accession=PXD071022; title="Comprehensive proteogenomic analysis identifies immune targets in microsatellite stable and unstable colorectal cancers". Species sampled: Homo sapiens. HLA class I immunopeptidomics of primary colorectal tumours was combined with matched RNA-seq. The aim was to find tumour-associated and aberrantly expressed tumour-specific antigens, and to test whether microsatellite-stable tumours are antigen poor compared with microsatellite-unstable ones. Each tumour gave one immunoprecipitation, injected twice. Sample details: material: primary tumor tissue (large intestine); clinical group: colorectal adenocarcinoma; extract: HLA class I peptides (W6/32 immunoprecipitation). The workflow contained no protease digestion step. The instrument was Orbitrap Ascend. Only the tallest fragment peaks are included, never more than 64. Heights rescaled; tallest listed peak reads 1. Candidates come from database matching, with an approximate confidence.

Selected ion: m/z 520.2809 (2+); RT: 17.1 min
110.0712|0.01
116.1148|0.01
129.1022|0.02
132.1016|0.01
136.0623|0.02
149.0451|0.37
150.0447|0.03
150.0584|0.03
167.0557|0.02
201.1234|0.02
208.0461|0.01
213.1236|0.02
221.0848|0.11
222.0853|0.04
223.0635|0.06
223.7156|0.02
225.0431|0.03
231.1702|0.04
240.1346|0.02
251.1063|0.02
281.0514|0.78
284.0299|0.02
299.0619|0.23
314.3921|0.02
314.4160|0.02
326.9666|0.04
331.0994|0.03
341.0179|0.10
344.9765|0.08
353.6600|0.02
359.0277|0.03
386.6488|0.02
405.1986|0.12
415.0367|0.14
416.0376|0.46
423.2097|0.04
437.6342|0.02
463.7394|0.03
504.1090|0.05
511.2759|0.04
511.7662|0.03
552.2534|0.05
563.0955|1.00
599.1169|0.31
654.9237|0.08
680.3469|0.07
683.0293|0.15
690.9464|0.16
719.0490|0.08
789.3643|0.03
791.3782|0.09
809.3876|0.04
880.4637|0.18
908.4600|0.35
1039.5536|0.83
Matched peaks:
m/z 132.1016: y1 +L
m/z 231.1702: y2 +V
m/z 423.2097: b3 +REH
m/z 552.2534: b4 +E
m/z 680.3469: b5 +K
m/z 809.3876: b6 +E
m/z 405.1986: b6++
m/z 908.4600: b7 +V
m/z 791.3782: b6-H2O
m/z 880.4637: a7
m/z 511.2759: parent-H2O++
m/z 511.7662: parent-NH3++
m/z 1039.5536: parent
m/z 110.0712: imm. H
ID: REHEKEVL
Conf.: fairly high, 90%
Precursor mass error: +1.4 ppm
Cleavages seen: 5 of 7
Organism: Homo sapiens
Stretches of unproven order: R1-H3